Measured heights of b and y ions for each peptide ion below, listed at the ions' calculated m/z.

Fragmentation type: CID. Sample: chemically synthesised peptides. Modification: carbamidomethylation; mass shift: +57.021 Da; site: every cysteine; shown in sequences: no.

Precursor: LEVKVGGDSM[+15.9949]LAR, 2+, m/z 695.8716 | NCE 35
243.134/15 b2+
246.156/1 y2+
313.697/1 b6++
342.202/14 b3+
359.240/3 y3+
383.182/1 y7++
399.721/2 b8++
443.237/4 b9++
461.227/3 y9++
470.297/15 b4+
506.276/4 y4+
516.755/4 b10++
525.274/32 y10++
569.366/41 b5+
573.297/3 b11++
574.808/90 y11++
593.308/28 y5+
608.816/5 b12++
626.387/9 b6+
639.330/9 y12++
683.409/3 b7+
708.334/4 y6+
765.356/15 y7+
798.436/15 b8+
822.377/100 y8+
885.468/13 b9+
921.446/66 y9+
1032.503/2 b10+
1049.541/9 y10+
1145.587/2 b11+
1148.609/5 y11+
1216.624/4 b12+

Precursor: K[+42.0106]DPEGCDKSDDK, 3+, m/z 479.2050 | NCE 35
143.574/2 b2++
147.113/3 y1+
262.140/24 y2+
286.140/34 b2+
296.650/1 y5++
434.179/1 y7++
462.690/12 y8++
464.199/5 y4+
512.235/4 b4+
527.211/1 y9++
530.224/1 b9++
569.257/1 b5+
575.738/100 y10++
587.738/54 b10++
592.294/4 y5+
633.251/11 y11++
645.251/10 b11++
844.314/1 b7+
924.373/2 y8+

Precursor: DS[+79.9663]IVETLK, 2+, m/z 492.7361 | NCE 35
147.113/6 y1+
245.647/1 y4++
260.197/7 y2+
283.033/14 b2+
351.723/4 y6++
361.245/27 y3+
396.117/10 b3+
435.223/38 y7++
589.356/100 y5+
624.228/7 b5+
702.440/23 y6+
725.275/2 b6+
838.359/3 b7+

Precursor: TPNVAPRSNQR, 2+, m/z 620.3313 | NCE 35
412.219/33 b4+
464.260/33 y8++
504.252/67 y4+
521.281/67 y9++
569.807/100 y10++
1065.544/67 b10+

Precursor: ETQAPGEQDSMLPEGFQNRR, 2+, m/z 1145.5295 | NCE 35
430.193/3 b4+
445.263/2 y3+
527.246/48 b5+
624.319/2 y10++
667.835/100 y11++
713.310/2 b7+
725.349/3 y12++
777.411/35 y6+
789.378/16 y13++
841.369/3 b8+
853.899/2 y14++
882.410/3 y15++
930.937/32 y16++
956.396/11 b9+
966.455/13 y17++
1003.507/13 y8+
1030.484/2 y18++
1043.428/2 b10+
1081.008/83 y19++
1116.591/7 y9+
1247.631/1 y10+
1287.552/7 b12+
1334.663/83 y11+
1513.647/6 b14+

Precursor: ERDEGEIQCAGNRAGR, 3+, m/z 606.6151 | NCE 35
232.140/2 y2+
286.151/10 b2+
287.164/2 y5++
303.178/7 y3+
315.675/2 y6++
351.194/5 y7++
401.178/14 b3+
415.188/2 b7++
431.209/10 y8++
479.217/2 b8++
495.238/14 y9++
530.221/14 b4+
551.780/100 y10++
559.233/5 b9++
587.242/12 b5+
594.751/52 b10++
630.343/5 y6+
644.812/71 y12++
701.380/5 y7+
709.334/52 y13++
716.285/45 b6+
758.334/24 b13++
766.847/69 y14++
793.852/2 b14++
822.363/26 b15++
829.369/17 b7+
844.898/5 y15++
861.411/2 y8+
957.427/10 b8+

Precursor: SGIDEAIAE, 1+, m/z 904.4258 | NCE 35
332.182/2 y3+
373.172/6 b4+
403.219/4 y4+
502.214/5 b5+
532.261/3 y5+
573.251/35 b6+
647.288/2 y6+
686.336/100 b7+
757.373/87 b8+
760.372/3 y7+
817.394/2 y8+

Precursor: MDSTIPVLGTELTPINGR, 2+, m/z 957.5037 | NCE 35
346.183/2 y3+
435.154/1 b4+
548.238/16 b5+
556.320/44 y5+
635.362/2 y12++
657.368/19 y6+
683.888/23 y13++
740.430/3 y14++
744.360/4 b7+
770.452/10 y7+
834.470/6 y16++
857.444/6 b8+
891.983/2 y17++
899.495/6 y8+
914.465/4 b9+
1000.542/5 y9+
1015.513/1 b10+
1057.564/27 y10+
1144.555/4 b11+
1170.648/12 y11+
1257.640/3 b12+
1269.716/2 y12+
1358.687/10 b13+
1366.769/100 y13+
1568.824/1 b15+
1739.888/1 b17+

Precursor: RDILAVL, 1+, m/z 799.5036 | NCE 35
272.135/23 b2+
385.219/9 b3+
498.303/17 b4+
569.341/53 b5+
668.409/100 b6+

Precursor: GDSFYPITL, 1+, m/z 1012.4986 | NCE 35
407.156/2 b4+
443.286/100 y4+
570.219/12 b5+
606.350/20 y5+
667.272/3 b6+
753.418/3 y6+
780.356/39 b7+
840.450/1 y7+
881.404/60 b8+

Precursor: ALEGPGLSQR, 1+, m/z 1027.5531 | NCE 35
525.267/1 b6+
560.315/1 y5+
638.351/3 b7+
657.368/4 y6+
714.389/100 y7+
725.383/1 b8+
843.432/3 y8+
853.441/3 b9+
956.516/1 y9+